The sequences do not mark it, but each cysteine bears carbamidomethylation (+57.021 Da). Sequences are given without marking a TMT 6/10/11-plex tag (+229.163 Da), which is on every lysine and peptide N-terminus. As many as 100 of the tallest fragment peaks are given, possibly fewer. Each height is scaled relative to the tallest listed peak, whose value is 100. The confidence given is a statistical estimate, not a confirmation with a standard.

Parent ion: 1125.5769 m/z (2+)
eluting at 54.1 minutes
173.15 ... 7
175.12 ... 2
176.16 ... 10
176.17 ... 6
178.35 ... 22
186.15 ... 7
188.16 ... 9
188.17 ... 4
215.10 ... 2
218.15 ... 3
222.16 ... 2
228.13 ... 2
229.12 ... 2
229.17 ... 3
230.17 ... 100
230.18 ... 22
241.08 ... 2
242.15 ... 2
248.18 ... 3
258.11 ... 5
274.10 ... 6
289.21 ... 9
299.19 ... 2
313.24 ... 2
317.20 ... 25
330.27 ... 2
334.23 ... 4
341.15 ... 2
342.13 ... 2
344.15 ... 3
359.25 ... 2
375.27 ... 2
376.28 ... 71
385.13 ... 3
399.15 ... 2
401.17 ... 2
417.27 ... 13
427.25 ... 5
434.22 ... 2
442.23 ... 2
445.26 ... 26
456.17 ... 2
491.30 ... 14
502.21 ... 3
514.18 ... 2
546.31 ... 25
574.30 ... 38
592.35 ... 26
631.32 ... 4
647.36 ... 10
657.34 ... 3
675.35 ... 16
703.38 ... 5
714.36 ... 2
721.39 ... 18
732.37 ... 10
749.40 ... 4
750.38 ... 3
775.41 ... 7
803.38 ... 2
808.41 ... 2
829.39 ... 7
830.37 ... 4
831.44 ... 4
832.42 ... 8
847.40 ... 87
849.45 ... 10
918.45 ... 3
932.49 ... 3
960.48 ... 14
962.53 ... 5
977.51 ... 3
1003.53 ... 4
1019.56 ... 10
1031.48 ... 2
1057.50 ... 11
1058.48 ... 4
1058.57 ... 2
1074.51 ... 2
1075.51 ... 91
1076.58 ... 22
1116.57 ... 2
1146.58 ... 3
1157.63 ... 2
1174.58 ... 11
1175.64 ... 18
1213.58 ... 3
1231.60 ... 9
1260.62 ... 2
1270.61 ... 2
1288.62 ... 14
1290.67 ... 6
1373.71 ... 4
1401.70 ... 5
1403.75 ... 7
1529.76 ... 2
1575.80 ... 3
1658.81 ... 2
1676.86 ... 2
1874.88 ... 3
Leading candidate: SQETGDLDVGGLQETDK - 0.99
Modifications: only the fixed ones
Chemical formula: C88[13C]8H158N22[15N]2O37
Calculated monoisotopic mass: 2249.1429 Da
Precursor mass error: -1.6 ppm
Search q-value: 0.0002
Protein match: Fibulin-1 (FBLN1, P23142)
Position in protein: 147-163
Organism: Homo sapiens
Precursor neutral mass: 2249.139 Da
Fragment matches: 215.10 DV internal, 228.13 GGL internal, 229.12 DL internal, 230.17 tag ion, 242.15 LQ internal, 258.11 QE internal, 274.10 TGD internal, 289.21 a1, 317.20 b1, 344.15 DLD internal, 359.25 y1-NH3, 376.28 y1, 401.17 GDLD internal, 417.27 a2, 427.25 b2-H2O, 445.26 b2, 491.30 y2, 546.31 a3, 574.30 b3, 592.35 y3, 647.36 a4, 657.34 b4-H2O, 675.35 b4, 703.38 y4-H2O, 714.36 b5-H2O, 721.39 y4, 732.37 b5, 829.39 b6-H2O, 830.37 b6-NH3, 831.44 y5-H2O, 832.42 y5-NH3, 847.40 b6, 849.45 y5, 932.49 a7, 960.48 b7, 962.53 y6, 1019.56 y7, 1057.50 b8-H2O, 1058.48 b8-NH3, 1058.57 y8-H2O, 1075.51 b8, 1076.58 y8, 1116.57 precursor-H2O++, 1146.58 a9, 1157.63 y9-H2O, 1174.58 b9, 1175.64 y9, 1213.58 b10-H2O, 1231.60 b10, 1260.62 a11, 1270.61 b11-H2O, 1288.62 b11, 1290.67 y10, 1373.71 a12, 1401.70 b12, 1403.75 y11, 1529.76 b13, 1575.80 y13, 1658.81 b14, 1676.86 y14, 1874.88 b16

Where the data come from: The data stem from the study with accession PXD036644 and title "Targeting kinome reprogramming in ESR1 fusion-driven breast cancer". The study covers Homo sapiens and Mus musculus. Experimental condition: material: patient-derived xenograft tumor; clinical group: ER-positive breast cancer; fraction: 05. The peptides come from proteins digested with trypsin. Spectra from LTQ Orbitrap, fragmentation method HCD.